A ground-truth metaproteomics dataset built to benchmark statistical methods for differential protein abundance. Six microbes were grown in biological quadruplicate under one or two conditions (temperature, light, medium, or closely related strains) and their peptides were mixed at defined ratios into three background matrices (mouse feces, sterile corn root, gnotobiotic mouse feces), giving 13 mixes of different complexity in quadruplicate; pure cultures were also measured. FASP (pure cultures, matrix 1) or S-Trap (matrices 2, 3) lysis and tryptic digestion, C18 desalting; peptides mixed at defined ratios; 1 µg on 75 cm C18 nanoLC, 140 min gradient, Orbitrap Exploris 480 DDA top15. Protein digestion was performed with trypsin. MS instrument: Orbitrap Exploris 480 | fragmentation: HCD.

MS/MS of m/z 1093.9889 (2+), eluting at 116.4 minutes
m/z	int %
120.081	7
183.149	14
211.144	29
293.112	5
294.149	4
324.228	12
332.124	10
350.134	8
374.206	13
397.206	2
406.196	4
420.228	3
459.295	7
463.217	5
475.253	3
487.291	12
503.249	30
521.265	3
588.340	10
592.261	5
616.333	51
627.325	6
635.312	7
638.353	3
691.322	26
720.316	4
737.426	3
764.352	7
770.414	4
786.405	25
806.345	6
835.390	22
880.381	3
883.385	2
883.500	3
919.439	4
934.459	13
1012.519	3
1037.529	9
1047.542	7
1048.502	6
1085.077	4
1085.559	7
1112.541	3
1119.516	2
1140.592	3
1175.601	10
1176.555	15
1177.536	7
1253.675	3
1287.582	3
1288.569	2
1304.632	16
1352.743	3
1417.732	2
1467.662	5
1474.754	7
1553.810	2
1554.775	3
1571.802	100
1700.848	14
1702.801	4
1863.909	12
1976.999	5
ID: DSFLEQYQGAELDPNWM[Oxidation]K (confidence 0.99)
Mods: oxidation on M17
Molecular formula: C97H139N23O33S
Calculated monoisotopic mass: 2185.9626 Da
Precursor error: +0.3 ppm
Matched intensity: 18%
Cleavages seen: 11 of 17
Stretches of unproven order: D1-F3, A10-E11, P14-W16, M17-K18
Ions assigned:
| m/z | ion |
|---|---|
| 120.081 | imm(F) |
| 294.149 | y2 |
| 332.124 | b3-H2O |
| 350.134 | b3 |
| 463.217 | b4 |
| 592.261 | b5 |
| 627.325 | y5-CH4SO |
| 691.322 | y5 |
| 720.316 | b6 |
| 806.345 | y6 |
| 883.385 | b7 |
| 919.439 | y7 |
| 1112.541 | y10-CH4SO |
| 1119.516 | y9 |
| 1176.555 | y10 |
| 1287.582 | y11-NH3 |
| 1467.662 | y12 |
Probably mixed in: IPIYEPGLEQLVAENTSTGR (2+, m/z 1094.07): b2 211.144, b3 324.228, b4 487.291, y5 521.265, b5 616.333, y6 635.312, y7 764.352, b7 770.414, y8 835.390, y9 934.459, y10 1047.542, b10 1140.592, y11 1175.601, b11 1253.675, b12 1352.743, y13 1417.732, y14 1474.754, y15 1571.802, y16 1700.848, y17 1863.909, y18 1976.999